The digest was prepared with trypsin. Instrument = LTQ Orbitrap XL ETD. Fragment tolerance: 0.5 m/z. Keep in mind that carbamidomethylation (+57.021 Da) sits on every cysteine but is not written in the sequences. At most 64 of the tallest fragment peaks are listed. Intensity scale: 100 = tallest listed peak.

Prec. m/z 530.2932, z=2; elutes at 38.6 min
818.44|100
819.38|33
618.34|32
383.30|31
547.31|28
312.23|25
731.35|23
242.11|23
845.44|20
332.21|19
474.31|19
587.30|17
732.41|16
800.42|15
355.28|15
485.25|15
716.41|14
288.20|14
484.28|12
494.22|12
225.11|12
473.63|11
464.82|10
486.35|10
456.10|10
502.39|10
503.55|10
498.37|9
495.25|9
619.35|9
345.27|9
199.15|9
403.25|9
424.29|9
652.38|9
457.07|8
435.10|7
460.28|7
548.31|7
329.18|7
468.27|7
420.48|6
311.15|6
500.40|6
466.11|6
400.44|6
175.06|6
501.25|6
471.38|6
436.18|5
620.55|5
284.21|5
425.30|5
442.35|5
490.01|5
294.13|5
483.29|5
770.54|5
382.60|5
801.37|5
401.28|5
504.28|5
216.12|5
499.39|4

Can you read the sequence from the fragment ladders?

Neutral mass 1058.572 Da (precursor m/z 530.2932, 2+).

y series from the C-terminal end, starting value H2O + H+ (19.018):
y1 175.06: +156.04 = R
y2 288.20: +113.14 = L/I
y3 345.27: +57.07 = G
y4 460.28: +115.01 = D
y5 547.31: +87.03 = S
y6 618.34: +71.03 = A
y7 731.35: +113.01 = L/I
y8 818.44: +87.09 = S
Beyond the last y ion, up to the whole peptide (MH+): 241.14 = a gap that fits K/Q + L/I (order open)

b series, N-terminal end first, starting from the mass of a proton (1.007):
b2 242.11: +241.10 = a gap that fits K/Q + L/I (order open)
b3 329.18: +87.07 = S
b4 442.35: +113.17 = L/I

Result: <gap 241.10>SLASDGLR, incomplete where a mass is shown. L is written for L/I.

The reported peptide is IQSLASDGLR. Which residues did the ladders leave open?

- IQ: calculated 241.143, observed 241.10
The peptide's calculated mass is 1058.572 Da.

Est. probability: 0.99
Marked peaks: 175.06 -> y1, 225.11 -> b2-NH3, 242.11 -> b2, 288.20 -> y2, 311.15 -> b3-H2O, 312.23 -> b3-NH3, 329.18 -> b3, 345.27 -> y3, 424.29 -> b4-H2O, 442.35 -> b4, 460.28 -> y4, 547.31 -> y5, 548.31 -> y5+i, 618.34 -> y6, 619.35 -> y6+i, 731.35 -> y7, 800.42 -> y8-H2O, 818.44 -> y8, 819.38 -> y8+i